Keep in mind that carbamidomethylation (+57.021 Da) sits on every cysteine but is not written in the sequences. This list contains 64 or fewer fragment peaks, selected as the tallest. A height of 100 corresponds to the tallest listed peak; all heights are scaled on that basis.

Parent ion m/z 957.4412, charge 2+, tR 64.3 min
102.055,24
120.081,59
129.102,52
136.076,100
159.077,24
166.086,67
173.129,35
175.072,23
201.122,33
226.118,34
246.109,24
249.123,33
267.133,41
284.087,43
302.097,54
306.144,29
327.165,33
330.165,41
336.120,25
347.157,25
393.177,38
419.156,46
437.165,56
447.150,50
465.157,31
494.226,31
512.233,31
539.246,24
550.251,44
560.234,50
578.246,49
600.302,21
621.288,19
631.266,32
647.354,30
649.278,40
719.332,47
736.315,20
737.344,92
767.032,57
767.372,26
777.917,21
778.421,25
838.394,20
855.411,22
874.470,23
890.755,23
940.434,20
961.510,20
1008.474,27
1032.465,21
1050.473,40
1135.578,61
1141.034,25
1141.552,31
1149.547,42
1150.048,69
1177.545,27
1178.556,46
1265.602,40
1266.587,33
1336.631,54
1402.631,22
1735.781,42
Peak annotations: 166.086 y1 +F; 267.133 y2 +T; 512.233 y5 +TSG; 737.344 y7 +PQ; 838.394 y8 +T; 1050.473 y10 +PD; 1178.556 y11 +K; 1265.602 y12 +S; 1336.631 y13 +A; 302.097 b3 +EGN[Deamidated]; 465.157 b4 +Y; 578.246 b5 +L; 649.278 b6 +A; 736.315 b7 +S; 1177.545 b11; 1402.631 b13 +PQ; 249.123 y2-H2O; 306.144 y3-H2O; 393.177 y4-H2O; 494.226 y5-H2O; 719.332 y7-H2O; 1032.465 y10-H2O; 855.411 y16-H2O(2+); 284.087 b3-H2O; 447.150 b4-H2O; 560.234 b5-H2O; 631.266 b6-H2O; 102.055 a1; 159.077 a2; 437.165 a4; 550.251 a5; 621.288 a6; 226.118 int(PQ); 246.109 int(TSG); 327.165 int(TPQ); 336.120 int(GN[Deamidated]Y); 347.157 int(TSGT); 539.246 int(PDTPQ); 120.081 F immonium; 136.076 Y immonium
ID: EGN[Deamidated]YLASKPDTPQTSGTF
How sure: very likely
Also possible: n/a
PTMs: deamidation on N3
Precursor error: -0.6 ppm
Intensity explained: 65%
Backbone bonds with an ion: 11 of 17
Protein match: Unconventional myosin-Id (MYO1D, O94832)
Organism: Homo sapiens
Stretches of unproven order: E1-N3, P9-D10, P12-Q13, T14-G16

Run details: The sample is from Homo sapiens. Sample conditions: material: prefrontal cortex, sarkosyl-insoluble filament extract; clinical group: FTLD-TDP type C; extract: sarkosyl-insoluble, chymotrypsin digest; fraction: 2. The proteins underwent chymotrypsin digestion. The peptide ions were fragmented by HCD; the mass spectrometer was Q Exactive Plus.